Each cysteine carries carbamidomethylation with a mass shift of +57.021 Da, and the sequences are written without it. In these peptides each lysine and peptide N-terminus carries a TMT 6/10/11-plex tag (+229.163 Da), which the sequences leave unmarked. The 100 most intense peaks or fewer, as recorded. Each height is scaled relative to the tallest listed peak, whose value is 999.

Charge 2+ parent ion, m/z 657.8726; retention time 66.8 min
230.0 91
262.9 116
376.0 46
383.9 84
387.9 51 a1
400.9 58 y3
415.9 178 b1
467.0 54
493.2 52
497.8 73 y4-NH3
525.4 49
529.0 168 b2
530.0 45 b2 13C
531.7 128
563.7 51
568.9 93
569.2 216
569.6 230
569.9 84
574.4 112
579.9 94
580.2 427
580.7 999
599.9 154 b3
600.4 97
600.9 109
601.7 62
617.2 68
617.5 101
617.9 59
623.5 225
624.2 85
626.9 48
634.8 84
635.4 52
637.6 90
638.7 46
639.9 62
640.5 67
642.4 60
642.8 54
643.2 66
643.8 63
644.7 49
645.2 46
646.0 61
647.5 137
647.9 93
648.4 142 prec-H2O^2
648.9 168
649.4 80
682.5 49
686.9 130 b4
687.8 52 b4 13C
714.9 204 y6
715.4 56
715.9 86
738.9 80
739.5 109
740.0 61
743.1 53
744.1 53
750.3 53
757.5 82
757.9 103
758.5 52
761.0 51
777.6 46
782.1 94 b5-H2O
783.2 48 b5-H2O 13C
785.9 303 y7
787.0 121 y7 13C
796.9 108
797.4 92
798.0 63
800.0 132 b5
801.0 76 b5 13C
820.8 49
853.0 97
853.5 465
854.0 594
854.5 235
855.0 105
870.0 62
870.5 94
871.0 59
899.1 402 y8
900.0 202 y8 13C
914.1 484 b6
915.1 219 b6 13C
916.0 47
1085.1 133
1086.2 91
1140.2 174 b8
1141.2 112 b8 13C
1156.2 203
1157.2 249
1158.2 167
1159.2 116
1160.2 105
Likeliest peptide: WLASLNPER 98%
Mods: only the fixed ones
Formula: C57[13C]4H96N15[15N]O16
Monoisotopic mass: 1313.7295 Da
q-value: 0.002
From protein: Collagen alpha-3(IV) chain (COL4A3, Q01955)
Taxon: Homo sapiens
Peptide ends: one end was not made by the enzyme
Residues whose order the peaks leave open: P7-E8

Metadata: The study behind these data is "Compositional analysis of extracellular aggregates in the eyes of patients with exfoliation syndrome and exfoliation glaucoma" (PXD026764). Origin (species): Homo sapiens. Sample conditions: material: lens capsule; fraction: 29% acetonitrile elution step. Digestion enzyme: trypsin. Fragmentation was carried out by CID, with Orbitrap Fusion as the instrument. Expect fragment mass errors of up to 0.5 m/z.